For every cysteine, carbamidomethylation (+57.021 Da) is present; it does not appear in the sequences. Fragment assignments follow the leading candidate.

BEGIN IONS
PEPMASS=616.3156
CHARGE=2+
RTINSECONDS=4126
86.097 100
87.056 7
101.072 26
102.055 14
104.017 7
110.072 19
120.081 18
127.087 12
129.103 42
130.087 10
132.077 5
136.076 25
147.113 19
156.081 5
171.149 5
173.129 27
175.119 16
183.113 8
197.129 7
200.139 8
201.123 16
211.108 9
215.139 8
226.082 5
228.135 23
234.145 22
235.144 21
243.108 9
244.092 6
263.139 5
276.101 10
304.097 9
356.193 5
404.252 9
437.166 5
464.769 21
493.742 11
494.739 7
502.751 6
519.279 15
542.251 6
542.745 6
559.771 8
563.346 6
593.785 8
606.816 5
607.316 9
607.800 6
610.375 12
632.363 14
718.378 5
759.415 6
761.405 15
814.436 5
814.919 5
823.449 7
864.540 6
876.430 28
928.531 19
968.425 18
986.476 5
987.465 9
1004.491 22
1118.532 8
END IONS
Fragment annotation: 147.11 is y1 +K | 234.15 is y2 +S | 404.25 is y4 +AV | 519.28 is y5 +D | 632.36 is y6 +L | 761.41 is y7 +Q(deam) | 876.43 is y8 +D | 1004.49 is y9 +Q | 502.75 is y9^2+ | 1118.53 is y10 +N | 559.77 is y10^2+ | 228.14 is b2 +LN | 356.19 is b3 +Q | 129.10 is y1-H2O | 130.09 is y1-NH3 | 986.48 is y9-H2O | 987.47 is y9-NH3 | 493.74 is y9-H2O^2+ | 211.11 is b2-NH3 | 200.14 is a2 | 607.80 is precursor-NH3^2+ | 243.11 is NQ internal | 244.09 is QD internal | 86.10 is imm. L/I | 87.06 is imm. N | 101.07 is imm. Q
Shortlist:
* LNQDQ(deam)LDAVSK (firm)
Modified residues: deamidation on Q5
Chemical formula: C51H86N14O21
Precursor mass error: +6.0 ppm
Intensity explained: 53%
Species: Homo sapiens
Neutral mass: 1230.617 Da
Order not shown by the fragments: A8-V9

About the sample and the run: Sample origin: Homo sapiens. Sample details: material: glioblastoma cell line cells. Spectra were acquired by HCD fragmentation.